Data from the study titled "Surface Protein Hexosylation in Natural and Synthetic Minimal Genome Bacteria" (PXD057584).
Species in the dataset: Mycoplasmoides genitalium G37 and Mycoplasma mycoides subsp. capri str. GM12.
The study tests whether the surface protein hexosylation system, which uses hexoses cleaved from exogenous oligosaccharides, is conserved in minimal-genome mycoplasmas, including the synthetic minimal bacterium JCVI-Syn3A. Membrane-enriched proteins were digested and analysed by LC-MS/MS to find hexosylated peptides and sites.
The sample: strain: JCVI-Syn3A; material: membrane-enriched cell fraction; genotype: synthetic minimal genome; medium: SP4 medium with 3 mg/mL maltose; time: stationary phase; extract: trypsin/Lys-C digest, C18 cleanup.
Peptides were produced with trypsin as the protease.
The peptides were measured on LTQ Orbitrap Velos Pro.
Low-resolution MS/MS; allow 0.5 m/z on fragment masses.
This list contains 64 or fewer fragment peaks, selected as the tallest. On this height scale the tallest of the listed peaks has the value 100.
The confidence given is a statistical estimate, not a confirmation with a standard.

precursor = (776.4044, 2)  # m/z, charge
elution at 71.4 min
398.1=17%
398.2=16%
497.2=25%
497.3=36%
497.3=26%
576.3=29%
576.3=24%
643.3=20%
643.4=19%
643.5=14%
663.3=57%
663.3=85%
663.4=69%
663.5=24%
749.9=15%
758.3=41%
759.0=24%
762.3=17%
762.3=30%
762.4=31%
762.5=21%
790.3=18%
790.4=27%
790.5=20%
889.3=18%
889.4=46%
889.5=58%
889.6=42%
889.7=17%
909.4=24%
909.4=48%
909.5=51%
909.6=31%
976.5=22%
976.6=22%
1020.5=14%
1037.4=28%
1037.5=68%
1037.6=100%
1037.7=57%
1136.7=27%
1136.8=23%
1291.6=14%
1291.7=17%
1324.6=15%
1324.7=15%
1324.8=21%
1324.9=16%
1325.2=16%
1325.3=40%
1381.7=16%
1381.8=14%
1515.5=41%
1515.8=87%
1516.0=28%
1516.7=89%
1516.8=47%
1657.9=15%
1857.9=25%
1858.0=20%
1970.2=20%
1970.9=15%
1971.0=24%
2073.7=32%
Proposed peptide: (cam)-IGSTVQFVSSLDNK (prob. 0.80); alternatively anything else (prob. 0.20)
Observed mass: 1550.794 Da
Labelled peaks: 398.1 b_4-H2O, 497.3 b_5-H2O, 576.3 y_5, 643.3 b_6, 663.3 y_6, 762.4 y_7, 790.4 b_7, 889.5 b_8, 909.5 y_8, 976.6 b_9, 1020.5 y_9-NH3, 1037.6 y_9, 1136.7 y_10, 1291.7 b_12, 1324.8 y_12, 1381.7 y_13